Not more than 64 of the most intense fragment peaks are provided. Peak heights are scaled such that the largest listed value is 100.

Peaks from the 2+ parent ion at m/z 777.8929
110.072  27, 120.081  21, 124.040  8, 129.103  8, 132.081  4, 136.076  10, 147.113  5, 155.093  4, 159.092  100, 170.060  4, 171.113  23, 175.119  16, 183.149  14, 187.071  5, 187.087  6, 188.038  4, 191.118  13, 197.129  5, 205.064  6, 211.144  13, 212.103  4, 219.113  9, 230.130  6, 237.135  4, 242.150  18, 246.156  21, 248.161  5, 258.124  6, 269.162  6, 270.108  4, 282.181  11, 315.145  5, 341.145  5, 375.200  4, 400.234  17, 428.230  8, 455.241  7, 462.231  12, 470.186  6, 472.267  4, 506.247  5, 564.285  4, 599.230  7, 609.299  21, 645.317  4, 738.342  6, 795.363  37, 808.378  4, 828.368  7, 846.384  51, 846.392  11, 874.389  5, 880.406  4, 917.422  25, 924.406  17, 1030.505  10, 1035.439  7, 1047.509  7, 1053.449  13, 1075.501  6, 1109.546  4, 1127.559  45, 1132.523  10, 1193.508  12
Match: LGAWPLAPNEEETK, probability 0.99
Formula: C70H107N17O23
Mass error: -0.9 ppm
Share of listed intensity explained: 47%
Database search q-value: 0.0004
Measured neutral mass: 1553.771 Da
Ion assignments: y1 (147.11) | y2 (248.16) | y4 (506.25) | y7 (846.38) | y8 (917.42) | y9 (1030.51) | y10 (1127.56) | y10^2 (564.29) | b2 (171.11) | b3 (242.15) | b4 (428.23) | y1-18 (129.10) | y7-18 (828.37) | y10-18 (1109.55) | a4 (400.23) | internal-PLA (282.18) | internal-GAW (315.15) | internal-PNE (341.15) | internal-PNEE (470.19) | internal-PNEEE (599.23) | W immonium (159.09)

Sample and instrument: Species listed for the study: Spodoptera frugiperda and Trichoplusia ni. The sample: strain: Sf21; material: cells; extract: tryptic peptides, high pH reversed-phase prefractionated; method: MaxQuant Andromeda peak list, HCD FTMS. The digestion used trypsin. Multiply charged fragments may be listed at their singly charged m/z, since the data were charge-deconvoluted.